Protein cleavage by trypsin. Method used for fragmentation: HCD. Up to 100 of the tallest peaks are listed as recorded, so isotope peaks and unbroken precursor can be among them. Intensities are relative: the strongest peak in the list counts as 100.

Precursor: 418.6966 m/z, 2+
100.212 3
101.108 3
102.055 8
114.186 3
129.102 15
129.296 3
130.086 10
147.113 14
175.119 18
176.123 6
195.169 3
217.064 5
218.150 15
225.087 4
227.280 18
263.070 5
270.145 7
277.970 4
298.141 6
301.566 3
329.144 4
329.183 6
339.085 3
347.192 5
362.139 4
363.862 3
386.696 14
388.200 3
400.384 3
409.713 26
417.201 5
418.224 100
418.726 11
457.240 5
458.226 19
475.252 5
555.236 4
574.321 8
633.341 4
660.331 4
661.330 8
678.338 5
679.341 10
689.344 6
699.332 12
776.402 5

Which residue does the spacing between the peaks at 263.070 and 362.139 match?
The match is valine (V): gap 99.069, residue mass 99.068.

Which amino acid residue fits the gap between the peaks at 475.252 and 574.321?
The gap amounts to 99.069; the matching residue is valine (V) at residue mass 99.068.

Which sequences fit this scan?
1. M[+15.9949]DVQEAK (99%)

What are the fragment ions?
458.23 [y4-NH3+]; 129.10 [y1-H2O+]; 218.15 [y2+]; 386.70 [p-CH4SO++]; 147.11 [y1+]; 130.09 [y1-NH3+]; 574.32 [y5+]; 102.06 [imm(E)]; 689.34 [y6+]; 329.18 [y3-H2O+]; 298.14 [b3-CH4SO+]; 457.24 [y4-H2O+]; 347.19 [y3+]; 475.25 [y4+]; 263.07 [b2+]; 362.14 [b3+]; 329.14 [internal QEA]; 101.11 [imm(K)]

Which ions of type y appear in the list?
y1, y2, y3, y4, y5 and y6.